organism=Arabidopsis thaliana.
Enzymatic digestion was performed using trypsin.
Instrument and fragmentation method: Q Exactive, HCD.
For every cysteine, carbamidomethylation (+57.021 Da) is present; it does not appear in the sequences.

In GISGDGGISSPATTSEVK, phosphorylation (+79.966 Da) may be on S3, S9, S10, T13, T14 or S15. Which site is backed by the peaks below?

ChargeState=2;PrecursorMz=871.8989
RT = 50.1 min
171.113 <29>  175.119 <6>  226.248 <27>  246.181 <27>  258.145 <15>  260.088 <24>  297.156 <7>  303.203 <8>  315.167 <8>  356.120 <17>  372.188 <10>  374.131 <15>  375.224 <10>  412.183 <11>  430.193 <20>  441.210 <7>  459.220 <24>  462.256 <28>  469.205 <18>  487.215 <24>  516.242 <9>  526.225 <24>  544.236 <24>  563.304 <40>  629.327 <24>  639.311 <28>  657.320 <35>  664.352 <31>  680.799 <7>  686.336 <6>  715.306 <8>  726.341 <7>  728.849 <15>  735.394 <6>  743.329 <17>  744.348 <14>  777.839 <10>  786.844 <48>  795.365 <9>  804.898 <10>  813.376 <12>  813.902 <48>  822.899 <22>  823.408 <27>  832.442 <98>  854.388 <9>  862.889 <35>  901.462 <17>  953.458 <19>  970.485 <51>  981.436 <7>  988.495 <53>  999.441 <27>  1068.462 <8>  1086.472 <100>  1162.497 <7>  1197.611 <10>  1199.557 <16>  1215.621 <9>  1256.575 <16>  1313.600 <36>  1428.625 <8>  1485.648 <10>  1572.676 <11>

The residue carrying it is S10: GISGDGGISS[Phospho]PATTSEVK. b9 at 744.348 and y9 at 999.441 can be explained by S10 but not by S9. The modification must be on S10, not on T13, to fit y6 at 664.352, y7 at 735.394 and y8 at 832.442. The fragment evidence, y5 at 563.304, y6 at 664.352 and y8 at 832.442, agrees with S10 but not with T14.

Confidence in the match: confident
Assigned peaks: 246.181 -> y2; 375.224 -> y3; 462.256 -> y4; 563.304 -> y5; 664.352 -> y6; 735.394 -> y7; 832.442 -> y8; 999.441 -> y9; 1086.472 -> y10; 1199.557 -> y11; 1256.575 -> y12; 1313.600 -> y13; 1428.625 -> y14; 1485.648 -> y15; 743.329 -> y15²⁺; 1572.676 -> y16; 786.844 -> y16²⁺; 171.113 -> b2; 258.145 -> b3; 315.167 -> b4; 430.193 -> b5; 487.215 -> b6; 544.236 -> b7; 657.320 -> b8; 744.348 -> b9; 901.462 -> y9-H3PO4; 981.436 -> y9-H2O; 988.495 -> y10-H3PO4; 1068.462 -> y10-H2O; 1215.621 -> y13-H3PO4; 777.839 -> y16-H2O²⁺; 297.156 -> b4-H2O; 412.183 -> b5-H2O; 469.205 -> b6-H2O; 526.225 -> b7-H2O; 639.311 -> b8-H2O; 726.341 -> b9-H2O; 813.376 -> b10-H3PO4; 459.220 -> a6; 516.242 -> a7; 629.327 -> a8; 862.889 -> prec-H2O²⁺; 260.088 -> internal-SGD